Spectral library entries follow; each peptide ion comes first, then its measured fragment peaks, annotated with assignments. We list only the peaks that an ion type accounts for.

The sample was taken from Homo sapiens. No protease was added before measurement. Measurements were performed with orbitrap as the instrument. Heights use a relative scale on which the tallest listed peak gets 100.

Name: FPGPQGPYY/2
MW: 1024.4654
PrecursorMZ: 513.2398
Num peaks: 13
84.0452 2 imm. Q-NH3
120.0815 21 imm. F
136.0760 100 imm. Y
182.0816 98 y1
245.1300 2 b2
345.1429 2 y2
380.1931 13 int PGPQ
527.2653 3 b5
567.2532 4 b6-NH3
584.2832 55 b6
724.3441 5 y6
816.4036 20 a8
844.3957 3 b8
Probability: 99%

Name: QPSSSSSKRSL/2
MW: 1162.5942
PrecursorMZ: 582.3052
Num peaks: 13
208.1086 21 b2-H2O
209.0932 12 b2-NH3
375.2365 9 y3
382.7174 9 y7²⁺
426.2336 9 y8²⁺
464.7314 9 b9-NH3²⁺
516.7585 22 b10²⁺
590.3652 16 y5
677.3972 32 y6
764.4302 28 y7
851.4586 10 y8
938.4934 100 y9
1163.6021 20 prec
Probability: 99%